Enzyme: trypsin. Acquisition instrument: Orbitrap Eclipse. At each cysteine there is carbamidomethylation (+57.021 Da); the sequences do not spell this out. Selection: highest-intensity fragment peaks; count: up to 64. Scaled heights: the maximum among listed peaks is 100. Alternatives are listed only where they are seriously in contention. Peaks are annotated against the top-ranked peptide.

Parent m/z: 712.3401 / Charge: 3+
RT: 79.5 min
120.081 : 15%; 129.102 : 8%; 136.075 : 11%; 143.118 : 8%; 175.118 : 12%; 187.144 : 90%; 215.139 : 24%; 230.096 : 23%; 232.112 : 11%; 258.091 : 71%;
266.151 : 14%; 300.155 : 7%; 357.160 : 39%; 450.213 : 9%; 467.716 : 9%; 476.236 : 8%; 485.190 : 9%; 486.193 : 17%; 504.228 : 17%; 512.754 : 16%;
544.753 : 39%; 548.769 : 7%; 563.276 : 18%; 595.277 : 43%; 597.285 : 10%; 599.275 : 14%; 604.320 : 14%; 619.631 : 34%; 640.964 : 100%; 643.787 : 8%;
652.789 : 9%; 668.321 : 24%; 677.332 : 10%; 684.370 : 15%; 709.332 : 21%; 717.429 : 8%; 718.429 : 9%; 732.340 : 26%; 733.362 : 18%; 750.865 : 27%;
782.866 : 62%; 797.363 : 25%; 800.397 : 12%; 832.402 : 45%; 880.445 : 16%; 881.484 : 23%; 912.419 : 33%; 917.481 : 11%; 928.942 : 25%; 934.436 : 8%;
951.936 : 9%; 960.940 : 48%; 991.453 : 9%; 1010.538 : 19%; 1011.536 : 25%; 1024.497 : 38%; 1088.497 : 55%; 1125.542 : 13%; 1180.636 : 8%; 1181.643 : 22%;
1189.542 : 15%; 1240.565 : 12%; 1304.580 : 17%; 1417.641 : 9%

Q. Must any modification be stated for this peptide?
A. Yes. To be listed: oxidation on M18.

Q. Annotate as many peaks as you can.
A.
| m/z | ion |
|---|---|
| 120.081 | Imm-F |
| 175.118 | y1 |
| 187.144 | a2 |
| 215.139 | b2 |
| 230.096 | int. PC-CO |
| 258.091 | int. PC |
| 357.160 | int. PCV |
| 450.213 | y4 |
| 467.716 | y8 2+ |
| 504.228 | int. PCVF |
| 512.754 | y10-CH4SO 2+ |
| 544.753 | y10 2+ |
| 563.276 | y11-CH4SO 2+ |
| 595.277 | y11 2+ |
| 597.285 | y5 |
| 604.320 | y6-CH4SO |
| 640.964 | y17 3+ |
| 643.787 | y12-H2O 2+ |
| 652.789 | y12 2+ |
| 668.321 | y6 |
| 677.332 | y13-CH4SO 2+ |
| 709.332 | y13 2+ |
| 732.340 | int. PCVFLD |
| 733.362 | y7-CH4SO |
| 750.865 | y14-CH4SO 2+ |
| 782.866 | y14 2+ |
| 797.363 | y7 |
| 800.397 | y15-CH4SO 2+ |
| 832.402 | y15 2+ |
| 912.419 | y16 2+ |
| 928.942 | y17-CH4SO 2+ |
| 934.436 | y8 |
| 951.936 | y17-H2O 2+ |
| 960.940 | y17 2+ |
| 991.453 | y9 |
| 1024.497 | y10-CH4SO |
| 1088.497 | y10 |
| 1125.542 | y11-CH4SO |
| 1189.542 | y11 |
| 1304.580 | y12 |
| 1417.641 | y13 |

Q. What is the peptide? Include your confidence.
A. TLPCVFLDTPGHEAFGAM[+15.9949]R
Probability correct: 99%